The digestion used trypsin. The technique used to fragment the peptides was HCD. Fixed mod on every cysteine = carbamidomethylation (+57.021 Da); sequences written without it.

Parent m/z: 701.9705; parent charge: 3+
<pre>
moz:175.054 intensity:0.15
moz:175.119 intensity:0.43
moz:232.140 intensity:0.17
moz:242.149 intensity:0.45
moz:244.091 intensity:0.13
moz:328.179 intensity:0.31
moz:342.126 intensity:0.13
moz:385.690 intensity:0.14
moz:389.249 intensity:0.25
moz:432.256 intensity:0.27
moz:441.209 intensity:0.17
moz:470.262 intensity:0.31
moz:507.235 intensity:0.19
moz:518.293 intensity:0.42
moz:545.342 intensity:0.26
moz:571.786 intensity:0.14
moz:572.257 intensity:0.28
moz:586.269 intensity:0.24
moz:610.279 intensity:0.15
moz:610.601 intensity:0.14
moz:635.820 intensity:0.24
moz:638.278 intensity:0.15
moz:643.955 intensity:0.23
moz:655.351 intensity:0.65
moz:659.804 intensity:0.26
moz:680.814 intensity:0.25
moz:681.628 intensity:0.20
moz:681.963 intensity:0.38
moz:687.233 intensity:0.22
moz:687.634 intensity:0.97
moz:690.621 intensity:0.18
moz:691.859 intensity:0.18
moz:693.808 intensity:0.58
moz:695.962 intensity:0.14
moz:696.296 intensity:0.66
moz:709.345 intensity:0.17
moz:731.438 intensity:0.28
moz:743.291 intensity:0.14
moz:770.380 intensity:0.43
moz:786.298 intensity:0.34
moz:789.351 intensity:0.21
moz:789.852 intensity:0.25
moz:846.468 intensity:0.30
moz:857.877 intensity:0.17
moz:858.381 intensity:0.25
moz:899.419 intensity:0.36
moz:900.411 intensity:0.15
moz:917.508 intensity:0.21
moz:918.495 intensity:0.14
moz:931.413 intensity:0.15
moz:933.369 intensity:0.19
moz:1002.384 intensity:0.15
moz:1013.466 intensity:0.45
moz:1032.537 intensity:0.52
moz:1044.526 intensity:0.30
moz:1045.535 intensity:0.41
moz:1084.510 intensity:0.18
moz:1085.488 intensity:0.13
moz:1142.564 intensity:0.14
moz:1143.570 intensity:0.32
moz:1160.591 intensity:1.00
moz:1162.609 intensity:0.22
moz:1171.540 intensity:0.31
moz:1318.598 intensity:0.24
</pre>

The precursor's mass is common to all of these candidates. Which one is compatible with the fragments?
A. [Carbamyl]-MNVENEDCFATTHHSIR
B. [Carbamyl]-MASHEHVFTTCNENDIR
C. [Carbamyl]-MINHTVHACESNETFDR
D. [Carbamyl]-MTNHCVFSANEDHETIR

Best fit: D

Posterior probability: 0.99
Fragment ions:
175.119: y1 +R
389.249: y3 +TI
518.293: y4 +E
655.351: y5 +H
328.179: y5 2+
770.380: y6 +D
385.690: y6 2+
899.419: y7 +E
1013.466: y8 +N
507.235: y8 2+
1084.510: y9 +A
1171.540: y10 +S
586.269: y10 2+
1318.598: y11 +F
659.804: y11 2+
789.351: y13 2+ +CV
857.877: y14 2+ +H
572.257: y14 3+
643.955: y16 3+ +TN
175.054: b1 +[Carbamyl]-M
687.233: b5
786.298: b6 +V
933.369: b7 +F
441.209: y7-H2O 2+
1002.384: b8-H2O
695.962: p-H2O 3+
696.296: p-NH3 3+
244.091: internal NE
789.852: y13 2+ 13C
858.381: y14 2+ 13C